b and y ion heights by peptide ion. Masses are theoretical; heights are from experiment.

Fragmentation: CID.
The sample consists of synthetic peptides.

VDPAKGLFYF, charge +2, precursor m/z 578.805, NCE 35
471.758 (100) [y8++]
942.508 (14) [y8+]
496.266 (7) [b9++]
828.461 (6) [b8+]
991.525 (6) [b9+]
329.150 (5) [y2+]
681.393 (5) [b7+]
215.103 (4) [b2+]
476.218 (3) [y3+]
529.271 (2) [y9++]
414.734 (1) [b8++]

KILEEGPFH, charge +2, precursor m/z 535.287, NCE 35
828.389 (100) [y7+]
941.473 (59) [y8+]
914.498 (52) [b8+]
457.219 (43) [y4+]
715.305 (37) [y6+]
586.262 (27) [y5+]
613.356 (21) [b5+]
156.077 (13) [y1+]
242.186 (13) [b2+]
484.313 (13) [b4+]
355.270 (12) [b3+]
400.198 (9) [y3+]
457.753 (8) [b8++]
471.240 (7) [y8++]
670.377 (5) [b6+]
303.145 (3) [y2+]
414.698 (3) [y7++]
767.430 (3) [b7+]
384.219 (2) [b7++]

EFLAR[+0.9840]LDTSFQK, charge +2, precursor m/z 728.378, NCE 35
838.430 (100) [y7+]
610.320 (48) [y5+]
509.272 (34) [y4+]
995.516 (34) [y8+]
422.240 (26) [y3+]
590.322 (25) [y10++]
1066.553 (25) [y9+]
1309.642 (13) [b11+]
390.202 (12) [b3+]
618.325 (11) [b5+]
277.118 (10) [b2+]
461.239 (10) [b4+]
533.780 (9) [y9++]
947.483 (9) [b8+]
275.171 (8) [y2+]
846.436 (8) [b7+]
1034.515 (6) [b9+]
1179.637 (6) [y10+]
1181.584 (4) [b10+]
498.261 (3) [y8++]
517.761 (2) [b9++]
591.295 (2) [b10++]
655.325 (1) [b11++]

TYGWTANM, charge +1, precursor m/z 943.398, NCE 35
794.347 (100) [b7+]
680.304 (89) [b6+]
679.287 (81) [y6+]
436.186 (53) [y4+]
609.267 (50) [b5+]
508.219 (44) [b4+]
622.265 (33) [y5+]
322.140 (8) [b3+]
335.138 (6) [y3+]
842.350 (6) [y7+]

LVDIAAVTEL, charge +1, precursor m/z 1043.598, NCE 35
912.504 (100) [b9+]
682.413 (71) [b7+]
783.461 (33) [b8+]
583.345 (25) [b6+]
512.308 (4) [b5+]
532.298 (3) [y5+]
603.335 (3) [y6+]
831.446 (2) [y8+]
328.187 (1) [b3+]
716.419 (1) [y7+]

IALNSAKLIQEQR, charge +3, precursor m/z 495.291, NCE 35
650.373 (100) [y11++]
685.891 (51) [y12++]
593.831 (29) [y10++]
536.809 (16) [y9++]
185.128 (15) [b2+]
560.279 (14) [y4+]
811.504 (6) [b8+]
298.213 (4) [b3+]
303.178 (4) [y2+]
432.220 (4) [y3+]
462.797 (4) [b9++]
457.775 (3) [y7++]
412.255 (2) [b4+]
591.348 (2) [b11++]
673.363 (2) [y5+]
786.447 (2) [y6+]
280.643 (1) [y4++]
526.827 (1) [b10++]
698.420 (1) [b7+]

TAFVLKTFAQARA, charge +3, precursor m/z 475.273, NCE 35
626.364 (100) [y11++]
503.296 (29) [y9++]
552.830 (20) [y10++]
173.092 (9) [b2+]
446.754 (8) [y8++]
320.160 (5) [b3+]
419.229 (5) [b4+]
445.252 (5) [y4+]
454.766 (3) [b8++]
516.289 (3) [y5+]
317.193 (2) [y3+]
532.313 (2) [b5+]
661.883 (2) [y12++]
667.883 (2) [b12++]

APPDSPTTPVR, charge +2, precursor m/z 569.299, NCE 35
533.780 (100) [y10++]
969.500 (100) [y9+]
485.254 (42) [y9++]
670.388 (26) [y6+]
757.420 (19) [y7+]
468.209 (10) [b5+]
371.240 (8) [y3+]
872.447 (6) [y8+]
169.097 (5) [b2+]
381.177 (5) [b4+]
767.357 (4) [b8+]
472.288 (2) [y4+]
963.478 (2) [b10+]
266.150 (1) [b3+]

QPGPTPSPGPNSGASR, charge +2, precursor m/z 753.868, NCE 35
745.359 (100) [y8+]
842.411 (47) [y9+]
1026.496 (40) [y11+]
641.313 (23) [y14++]
513.752 (6) [y11++]
689.839 (4) [y15++]
688.337 (3) [y7+]
390.210 (2) [y4+]
421.709 (2) [y9++]
465.225 (2) [y10++]
477.242 (2) [y5+]
612.802 (2) [y13++]
929.444 (2) [y10+]
1281.618 (2) [y14+]

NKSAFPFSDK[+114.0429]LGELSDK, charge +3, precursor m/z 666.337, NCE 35
648.320 (100) [y6+]
725.365 (63) [y12++]
877.933 (47) [y15++]
548.283 (45) [b5+]
761.404 (42) [y7+]
502.275 (27) [y8++]
462.256 (21) [y4+]
603.304 (18) [y10++]
645.336 (18) [b6+]
798.899 (16) [y13++]
834.417 (16) [y14++]
868.436 (15) [b15++]
559.788 (14) [y9++]
618.804 (14) [b10++]
768.378 (14) [b13++]
349.172 (13) [y3+]
792.404 (13) [b7+]
243.145 (10) [b2+]
591.298 (10) [y5+]
925.950 (9) [b16++]
994.463 (9) [b9+]
1003.542 (7) [y8+]
262.140 (6) [y2+]
401.214 (6) [b4+]
824.920 (6) [b14++]
675.346 (5) [b11++]
1118.569 (5) [y9+]
1205.601 (5) [y10+]
330.177 (4) [b3+]
703.857 (4) [b12++]
941.981 (4) [y16++]
296.153 (3) [y5++]
323.171 (3) [b6++]
676.838 (3) [y11++]
440.222 (2) [b8++]
497.735 (2) [b9++]
324.664 (1) [y6++]
381.206 (1) [y7++]
396.706 (1) [b7++]
1352.669 (1) [y11+]
1449.722 (1) [y12+]

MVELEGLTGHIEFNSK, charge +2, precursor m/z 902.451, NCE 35
1202.616 (100) [y11+]
1032.511 (93) [y9+]
931.463 (73) [y8+]
874.442 (58) [y7+]
722.875 (48) [y13++]
624.299 (41) [y5+]
1309.646 (38) [b12+]
1180.603 (34) [b11+]
1331.659 (34) [y12+]
737.383 (33) [y6+]
495.256 (30) [y4+]
787.396 (29) [y14++]
1067.519 (27) [b10+]
1145.595 (22) [y10+]
602.285 (18) [b5+]
836.931 (17) [y15++]
1456.714 (17) [b13+]
772.391 (15) [b7+]
360.159 (14) [b3+]
873.439 (13) [b8+]
1570.757 (11) [b14+]
473.243 (10) [b4+]
659.307 (10) [b6+]
666.333 (10) [y12++]
348.188 (9) [y3+]
1444.743 (9) [y13+]
829.398 (6) [b15++]
1657.789 (6) [b15+]
655.326 (5) [b12++]
1573.786 (5) [y14+]
930.460 (4) [b9+]
466.235 (2) [y8++]
573.301 (2) [y10++]
785.882 (2) [b14++]
516.759 (1) [y9++]

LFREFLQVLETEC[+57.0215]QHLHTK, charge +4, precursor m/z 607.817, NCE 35
698.338 (100) [y11++]
747.872 (86) [y12++]
641.796 (71) [y10++]
517.295 (47) [b8++]
811.901 (28) [y13++]
577.275 (24) [y9++]
467.761 (20) [b7++]
723.369 (17) [y17+++]
573.837 (16) [b9++]
806.456 (14) [b6+]
465.894 (12) [y11+++]
541.603 (12) [y13+++]
934.515 (11) [b7+]
498.917 (8) [y12+++]
546.303 (8) [b4+]
579.298 (8) [y14+++]
693.372 (8) [b5+]
403.732 (7) [b6++]
763.421 (7) [y6+]
772.392 (7) [y18+++]
1033.583 (7) [b8+]
462.229 (6) [y7++]
526.751 (5) [y8++]
761.384 (5) [b18+++]
868.443 (5) [y14++]
417.261 (4) [b3+]
382.214 (3) [y6++]
385.219 (3) [y3+]
628.321 (3) [y15+++]
638.358 (3) [b10++]
682.016 (3) [b16+++]
727.702 (3) [b17+++]
261.160 (2) [b2+]
347.190 (2) [b5++]
498.303 (2) [y4+]
635.362 (2) [y5+]
644.321 (2) [b15+++]
753.404 (2) [b12++]
897.448 (2) [b14++]
248.160 (1) [y2+]
351.503 (1) [y8+++]
428.200 (1) [y10+++]

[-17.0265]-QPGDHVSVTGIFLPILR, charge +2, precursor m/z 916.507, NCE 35
1215.746 (100) [y11+]
1029.646 (76) [y9+]
518.199 (62) [b5+]
716.367 (49) [b14++]
498.340 (44) [y4+]
617.268 (42) [b6+]
726.440 (36) [y13++]
758.492 (36) [y6+]
1128.714 (32) [y10+]
1334.674 (31) [b13+]
928.598 (29) [y8+]
1314.814 (29) [y12+]
803.368 (27) [b8+]
704.300 (23) [b7+]
1074.521 (19) [b11+]
611.424 (17) [y5+]
1221.590 (17) [b12+]
657.911 (13) [y12++]
812.464 (13) [y15++]
1544.811 (10) [b15+]
860.991 (9) [y16++]
871.576 (9) [y7+]
481.222 (6) [b10++]
772.909 (6) [b15++]
1657.895 (6) [b16+]
829.451 (5) [b16++]
904.416 (5) [b9+]
961.437 (5) [b10+]
783.954 (4) [y14++]
288.203 (3) [y2+]
537.764 (3) [b11++]
381.140 (2) [b4+]
401.287 (2) [y3+]
667.841 (2) [b13++]
1451.873 (2) [y13+]
452.712 (1) [b9++]
464.803 (1) [y8++]
515.326 (1) [y9++]